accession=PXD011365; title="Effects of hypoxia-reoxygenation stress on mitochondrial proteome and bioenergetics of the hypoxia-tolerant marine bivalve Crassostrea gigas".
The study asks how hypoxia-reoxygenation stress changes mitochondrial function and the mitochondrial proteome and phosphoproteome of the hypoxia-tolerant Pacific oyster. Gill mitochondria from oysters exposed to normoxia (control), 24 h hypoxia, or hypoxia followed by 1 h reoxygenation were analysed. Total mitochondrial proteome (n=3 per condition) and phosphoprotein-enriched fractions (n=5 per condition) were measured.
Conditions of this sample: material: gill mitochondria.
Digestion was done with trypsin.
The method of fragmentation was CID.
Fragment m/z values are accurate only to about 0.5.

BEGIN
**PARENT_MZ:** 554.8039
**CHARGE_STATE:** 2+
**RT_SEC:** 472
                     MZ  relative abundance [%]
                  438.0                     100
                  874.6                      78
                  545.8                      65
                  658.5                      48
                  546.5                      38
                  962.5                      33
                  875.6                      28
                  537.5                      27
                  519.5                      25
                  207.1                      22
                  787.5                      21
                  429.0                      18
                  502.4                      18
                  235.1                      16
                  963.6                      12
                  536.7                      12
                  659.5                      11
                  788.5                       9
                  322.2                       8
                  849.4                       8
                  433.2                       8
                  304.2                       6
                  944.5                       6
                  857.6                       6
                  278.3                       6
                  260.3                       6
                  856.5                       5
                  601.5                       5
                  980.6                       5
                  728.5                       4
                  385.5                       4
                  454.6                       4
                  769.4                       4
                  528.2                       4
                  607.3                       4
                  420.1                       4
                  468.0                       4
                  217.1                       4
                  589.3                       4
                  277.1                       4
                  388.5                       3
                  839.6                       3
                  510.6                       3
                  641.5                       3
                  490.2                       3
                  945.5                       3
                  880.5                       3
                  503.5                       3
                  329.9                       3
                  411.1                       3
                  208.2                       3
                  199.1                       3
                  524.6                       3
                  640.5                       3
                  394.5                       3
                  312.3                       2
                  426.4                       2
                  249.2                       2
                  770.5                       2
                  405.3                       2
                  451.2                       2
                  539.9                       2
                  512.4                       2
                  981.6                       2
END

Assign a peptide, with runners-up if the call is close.
AYSEGVNKLK
Assignment confidence: 0.99

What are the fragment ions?
438.0 = y_8^2 | 874.6 = y_8 | 545.8 = precursor-H2O^2 | 658.5 = y_6 | 962.5 = b_9 | 875.6 = y_8 13C | 519.5 = y_9^2 | 207.1 = a_2 | 787.5 = y_7 | 429.0 = y_8-H2O^2 | 502.4 = y_4 | 235.1 = b_2 | 963.6 = b_9 13C | 659.5 = y_6 13C | 788.5 = y_7 13C | 322.2 = b_3 | 849.4 = b_8 | 433.2 = b_4-H2O | 304.2 = b_3-H2O | 944.5 = b_9-H2O | 857.6 = y_8-NH3 | 260.3 = y_2 | 856.5 = y_8-H2O | 601.5 = y_5 | 769.4 = y_7-H2O | 607.3 = b_6 | 217.1 = b_2-H2O | 589.3 = b_6-H2O | 388.5 = y_3 | 641.5 = y_6-NH3 | 490.2 = b_5-H2O | 503.5 = y_4 13C | 640.5 = y_6-H2O | 451.2 = b_4

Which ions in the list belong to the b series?
b2, b3, b4, b6, b8 and b9.